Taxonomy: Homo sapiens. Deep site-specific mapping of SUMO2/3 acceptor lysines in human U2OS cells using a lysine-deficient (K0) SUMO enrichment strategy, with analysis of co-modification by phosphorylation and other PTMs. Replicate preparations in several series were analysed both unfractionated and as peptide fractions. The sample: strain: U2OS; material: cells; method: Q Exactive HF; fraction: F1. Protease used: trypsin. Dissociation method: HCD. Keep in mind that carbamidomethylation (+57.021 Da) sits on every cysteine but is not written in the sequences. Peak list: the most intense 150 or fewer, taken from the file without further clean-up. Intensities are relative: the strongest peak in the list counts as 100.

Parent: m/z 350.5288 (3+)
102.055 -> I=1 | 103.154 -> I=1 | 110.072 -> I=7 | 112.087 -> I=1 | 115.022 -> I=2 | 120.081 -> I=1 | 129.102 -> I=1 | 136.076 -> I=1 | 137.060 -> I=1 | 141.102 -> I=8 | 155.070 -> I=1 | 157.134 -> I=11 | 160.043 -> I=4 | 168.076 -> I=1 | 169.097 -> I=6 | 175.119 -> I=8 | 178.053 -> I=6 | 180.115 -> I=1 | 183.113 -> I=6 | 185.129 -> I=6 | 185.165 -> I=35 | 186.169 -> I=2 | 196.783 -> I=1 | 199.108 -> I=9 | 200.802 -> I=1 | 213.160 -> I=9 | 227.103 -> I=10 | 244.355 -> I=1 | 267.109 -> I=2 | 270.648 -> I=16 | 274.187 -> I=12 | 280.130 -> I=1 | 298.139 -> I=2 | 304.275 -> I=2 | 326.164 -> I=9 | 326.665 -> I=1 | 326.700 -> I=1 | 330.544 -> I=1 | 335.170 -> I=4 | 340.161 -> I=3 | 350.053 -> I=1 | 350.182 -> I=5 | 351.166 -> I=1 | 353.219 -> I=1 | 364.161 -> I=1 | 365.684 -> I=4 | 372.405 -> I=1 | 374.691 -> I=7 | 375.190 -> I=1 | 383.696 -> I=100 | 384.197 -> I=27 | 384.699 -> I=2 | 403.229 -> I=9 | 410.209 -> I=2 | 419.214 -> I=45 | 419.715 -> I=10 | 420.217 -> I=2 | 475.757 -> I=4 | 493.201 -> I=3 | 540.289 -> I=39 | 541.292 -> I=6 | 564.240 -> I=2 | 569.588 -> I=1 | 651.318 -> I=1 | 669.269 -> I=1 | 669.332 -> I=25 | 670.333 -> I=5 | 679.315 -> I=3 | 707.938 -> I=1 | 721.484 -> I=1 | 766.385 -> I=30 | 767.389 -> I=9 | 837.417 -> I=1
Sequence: VLAPEHEVR [almost certain]
Elemental formula: C46H76N14O14; Error: -1.9 ppm; Intensity explained: 89%; Species: Homo sapiens; Measured neutral mass: 1048.565 Da; Order taken from the database: none
Interpreted peaks:
- y6^2, 383.696
- y7^2, 419.214
- y4, 540.289
- a2, 185.165
- y6, 766.385
- y6^2 isotope, 384.197
- y5, 669.332
- y4^2, 270.648
- y2, 274.187
- int(LA-28), 157.134
- y7^2 isotope, 419.715
- int(PE), 227.103
- b2, 213.160
- int(PE-28), 199.108
- y5-18^2, 326.164
- y6 isotope, 767.389
- y3, 403.229
- int(AP-28), 141.102
- y1, 175.119
- y6-18^2, 374.691
- immonium H, 110.072
- int(LA), 185.129
- y4 isotope, 541.292
- int(AP), 169.097
- y5 isotope, 670.333
- y8^2, 475.757
- y5^2, 335.170
- int(PEHE), 493.201
- y7-18^2, 410.209
- y7^2 2nd isotope, 420.217
- y6^2 2nd isotope, 384.699
- int(APE), 298.139
- a2 isotope, 186.169
- int(EH), 267.109
- y5-18, 651.318
- y6-18^2 isotope, 375.190
- int(PEH), 364.161
- immonium E, 102.055
- immonium R-17, 112.087
- y7, 837.417
- y5-18^2 isotope, 326.665
- int(APE-18), 280.130